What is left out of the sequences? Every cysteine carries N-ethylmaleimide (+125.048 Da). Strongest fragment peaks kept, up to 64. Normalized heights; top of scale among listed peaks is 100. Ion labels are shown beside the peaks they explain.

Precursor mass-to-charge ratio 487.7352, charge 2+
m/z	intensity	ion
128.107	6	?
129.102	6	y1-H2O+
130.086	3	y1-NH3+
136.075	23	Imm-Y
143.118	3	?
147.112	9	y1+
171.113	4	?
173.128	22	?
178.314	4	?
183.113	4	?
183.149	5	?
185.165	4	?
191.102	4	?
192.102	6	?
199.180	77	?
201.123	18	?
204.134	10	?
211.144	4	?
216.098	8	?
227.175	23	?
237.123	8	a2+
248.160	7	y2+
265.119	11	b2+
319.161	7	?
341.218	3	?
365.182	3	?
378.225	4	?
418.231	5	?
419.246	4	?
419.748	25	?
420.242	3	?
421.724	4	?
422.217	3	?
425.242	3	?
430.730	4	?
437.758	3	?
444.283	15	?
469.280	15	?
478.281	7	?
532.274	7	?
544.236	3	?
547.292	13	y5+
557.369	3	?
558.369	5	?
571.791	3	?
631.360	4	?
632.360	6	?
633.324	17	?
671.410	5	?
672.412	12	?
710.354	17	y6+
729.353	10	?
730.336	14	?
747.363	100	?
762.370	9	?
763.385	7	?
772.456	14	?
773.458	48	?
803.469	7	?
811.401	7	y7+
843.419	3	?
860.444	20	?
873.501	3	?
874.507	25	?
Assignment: YTYPAMTK
Certainty: highly likely
Elemental formula: C45H67N9O13S
Calculated monoisotopic mass: 973.4579 Da
Intensity explained: 14%
Bonds covered: 5 of 7
Neutral mass: 973.456 Da

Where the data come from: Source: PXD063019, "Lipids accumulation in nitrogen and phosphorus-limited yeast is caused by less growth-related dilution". Species listed for the study: Yarrowia lipolytica and Rhodotorula toruloides. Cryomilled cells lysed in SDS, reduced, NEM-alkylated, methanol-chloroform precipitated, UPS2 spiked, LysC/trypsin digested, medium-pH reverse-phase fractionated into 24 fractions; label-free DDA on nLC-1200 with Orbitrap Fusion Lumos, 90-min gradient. The sample: strain: IFO0880; material: cells; method: label-free data-dependent acquisition, Orbitrap Fusion Lumos. The digesting enzyme was trypsin. Spectra were acquired by HCD fragmentation.